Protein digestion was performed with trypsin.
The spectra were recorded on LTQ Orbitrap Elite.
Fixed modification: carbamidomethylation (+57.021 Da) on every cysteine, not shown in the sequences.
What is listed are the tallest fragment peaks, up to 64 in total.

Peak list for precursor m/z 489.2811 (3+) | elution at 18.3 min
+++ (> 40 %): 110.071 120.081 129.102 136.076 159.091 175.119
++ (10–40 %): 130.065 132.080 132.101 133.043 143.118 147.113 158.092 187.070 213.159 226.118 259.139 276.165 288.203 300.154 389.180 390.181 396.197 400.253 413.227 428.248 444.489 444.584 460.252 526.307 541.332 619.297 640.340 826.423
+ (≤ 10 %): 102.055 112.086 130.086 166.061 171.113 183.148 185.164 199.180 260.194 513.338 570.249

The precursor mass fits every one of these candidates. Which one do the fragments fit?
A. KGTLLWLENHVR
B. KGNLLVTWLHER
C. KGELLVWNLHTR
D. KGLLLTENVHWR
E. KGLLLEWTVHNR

C (KGELLVWNLHTR). Count the b and y ions that match: 3 for A, 1 for B, 8 for C, 1 for D and 1 for E.

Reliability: confident
Interpreted peaks:
immonium E	102.055
immonium H	110.071
immonium R-NH3	112.086
y1-NH3+	158.092
immonium W	159.091
y1+	175.119
int LV-CO	185.164
int GE	187.070
int LV	213.159
y2-NH3+	259.139
y2+	276.165
int GEL	300.154
y3-NH3+	396.197
a4+	400.253
y3+	413.227
b4+	428.248
a5+	513.338
y4+	526.307
b5+	541.332
y5+	640.340
y6+	826.423